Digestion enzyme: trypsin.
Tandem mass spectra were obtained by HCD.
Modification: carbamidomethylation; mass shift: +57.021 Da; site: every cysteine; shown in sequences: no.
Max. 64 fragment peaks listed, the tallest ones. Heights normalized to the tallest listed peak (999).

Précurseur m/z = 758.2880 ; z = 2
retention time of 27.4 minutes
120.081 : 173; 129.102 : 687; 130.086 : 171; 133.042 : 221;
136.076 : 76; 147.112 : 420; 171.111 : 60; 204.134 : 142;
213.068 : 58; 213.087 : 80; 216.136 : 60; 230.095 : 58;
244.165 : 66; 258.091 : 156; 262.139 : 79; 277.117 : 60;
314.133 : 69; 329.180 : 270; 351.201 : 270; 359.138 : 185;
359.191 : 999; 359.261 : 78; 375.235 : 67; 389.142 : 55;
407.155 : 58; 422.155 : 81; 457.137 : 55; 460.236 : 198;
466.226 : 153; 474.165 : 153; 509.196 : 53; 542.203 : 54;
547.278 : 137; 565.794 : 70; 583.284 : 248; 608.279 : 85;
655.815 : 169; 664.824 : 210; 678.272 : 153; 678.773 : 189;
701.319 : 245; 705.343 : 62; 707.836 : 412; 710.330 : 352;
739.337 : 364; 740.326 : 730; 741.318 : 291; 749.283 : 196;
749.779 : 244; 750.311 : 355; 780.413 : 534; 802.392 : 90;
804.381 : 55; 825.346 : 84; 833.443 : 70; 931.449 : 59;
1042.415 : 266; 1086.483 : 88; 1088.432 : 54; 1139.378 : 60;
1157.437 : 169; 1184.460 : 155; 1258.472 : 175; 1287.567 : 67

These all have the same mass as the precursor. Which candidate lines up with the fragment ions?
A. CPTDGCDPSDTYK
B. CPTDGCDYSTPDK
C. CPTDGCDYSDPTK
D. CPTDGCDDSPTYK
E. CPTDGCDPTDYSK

CPTDGCDYSTPDK, candidate B.

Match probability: 99%
Peaks accounted for:
* 129.102 = y1-H2O
* 130.086 = y1-NH3
* 133.042 = a1
* 136.076 = immonium Y
* 147.112 = y1
* 230.095 = a2
* 258.091 = b2
* 262.139 = y2
* 314.133 = internal PTD
* 359.138 = b3
* 359.191 = y3
* 460.236 = y4
* 474.165 = b4
* 547.278 = y5
* 678.272 = y12++
* 678.773 = y12++ isotope
* 710.330 = y6
* 749.283 = p-H2O++
* 749.779 = p-NH3++
* 825.346 = y7
* 1042.415 = y9
* 1139.378 = b10-H2O
* 1157.437 = y10
* 1258.472 = y11